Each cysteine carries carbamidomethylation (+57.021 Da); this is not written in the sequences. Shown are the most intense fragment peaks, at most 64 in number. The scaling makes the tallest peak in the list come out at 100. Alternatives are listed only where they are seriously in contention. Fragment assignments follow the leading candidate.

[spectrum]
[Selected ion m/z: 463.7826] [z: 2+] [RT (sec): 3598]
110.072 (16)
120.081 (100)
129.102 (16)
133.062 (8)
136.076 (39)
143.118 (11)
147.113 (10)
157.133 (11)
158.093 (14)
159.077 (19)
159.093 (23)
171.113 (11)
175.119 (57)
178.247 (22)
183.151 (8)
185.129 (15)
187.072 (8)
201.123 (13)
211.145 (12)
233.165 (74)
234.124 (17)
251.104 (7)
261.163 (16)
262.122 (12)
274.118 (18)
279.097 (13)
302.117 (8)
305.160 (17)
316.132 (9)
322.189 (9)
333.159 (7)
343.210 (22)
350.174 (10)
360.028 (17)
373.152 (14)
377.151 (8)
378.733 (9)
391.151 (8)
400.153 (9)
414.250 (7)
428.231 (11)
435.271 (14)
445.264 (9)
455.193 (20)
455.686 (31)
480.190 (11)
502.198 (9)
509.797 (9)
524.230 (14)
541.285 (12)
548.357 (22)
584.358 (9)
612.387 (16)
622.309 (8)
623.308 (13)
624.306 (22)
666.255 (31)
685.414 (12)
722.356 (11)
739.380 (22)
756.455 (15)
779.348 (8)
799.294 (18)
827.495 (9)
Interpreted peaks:
immonium H: 110.072
immonium F: 120.081
a2: 143.118
y1-NH3: 158.093
b2: 171.113
y1: 175.119
y2-NH3: 305.160
y2: 322.189
y5++: 343.210
y6++: 378.733
y7++: 414.250
y3: 435.271
y4: 548.357
y5: 685.414
y6: 756.455
y7: 827.495
Proposed sequence: VAAHLLFR, probability 99%
Modifications: none
Formula: C44H71N13O9
Explained intensity: 32%
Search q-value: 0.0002
Organism: Moorella thermoacetica
Precursor neutral mass: 925.551 Da
Specificity: one end was not made by the enzyme
Order taken from the database: none

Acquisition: The biological source of the sample is Moorella thermoacetica ATCC 39073. Sample details: strain: ATCC 39073. Proteolysis was carried out with trypsin. The instrument was Orbitrap Fusion Lumos, and the fragmentation method was HCD.